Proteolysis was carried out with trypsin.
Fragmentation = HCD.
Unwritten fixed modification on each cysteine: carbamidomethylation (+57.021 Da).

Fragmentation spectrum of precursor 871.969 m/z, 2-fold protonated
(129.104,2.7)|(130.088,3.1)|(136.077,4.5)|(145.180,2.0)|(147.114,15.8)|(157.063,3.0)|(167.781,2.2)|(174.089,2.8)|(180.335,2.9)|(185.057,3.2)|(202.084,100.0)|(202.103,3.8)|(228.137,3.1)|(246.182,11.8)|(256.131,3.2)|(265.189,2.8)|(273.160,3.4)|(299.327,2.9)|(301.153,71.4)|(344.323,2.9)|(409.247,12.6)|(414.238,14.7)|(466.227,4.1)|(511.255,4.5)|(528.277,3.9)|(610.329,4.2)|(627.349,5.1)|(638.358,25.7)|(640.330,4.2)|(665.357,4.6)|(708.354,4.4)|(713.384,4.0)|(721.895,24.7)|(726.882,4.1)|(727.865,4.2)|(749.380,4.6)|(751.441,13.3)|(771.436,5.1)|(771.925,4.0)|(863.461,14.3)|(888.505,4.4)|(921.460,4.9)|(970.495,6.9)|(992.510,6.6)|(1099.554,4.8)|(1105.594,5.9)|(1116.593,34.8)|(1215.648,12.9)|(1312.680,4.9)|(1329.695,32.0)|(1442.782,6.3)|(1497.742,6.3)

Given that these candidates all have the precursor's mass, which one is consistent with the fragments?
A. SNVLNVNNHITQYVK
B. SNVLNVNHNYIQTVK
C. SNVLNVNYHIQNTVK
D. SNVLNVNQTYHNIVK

A - SNVLNVNNHITQYVK. Matched b and y ion counts: 22 for A, 18 for B, 16 for C and 17 for D.

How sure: 99%
Peak annotations:
- b2, 202.084
- b3, 301.153
- y9, 1116.593
- y11, 1329.695
- y5, 638.358
- y12++, 721.895
- y1, 147.114
- b4, 414.238
- precursor-NH3++, 863.461
- y6, 751.441
- y10, 1215.648
- y3, 409.247
- y2, 246.182
- b9, 992.510
- y12, 1442.782
- b13, 1497.742
- b10, 1105.594
- y13++, 771.436
- b6, 627.349
- y11-NH3, 1312.680
- y9-NH3, 1099.554
- y11++, 665.357
- b13++, 749.380
- b5-NH3, 511.255
- Imm-Y, 136.077
- y7, 888.505
- b6-NH3, 610.329
- y12-NH3++, 713.384
- b5, 528.277
- a3, 273.160
- b2-NH3, 185.057
- LN internal, 228.137
- y1-NH3, 130.088
- a2, 174.089
- y1-H2O, 129.104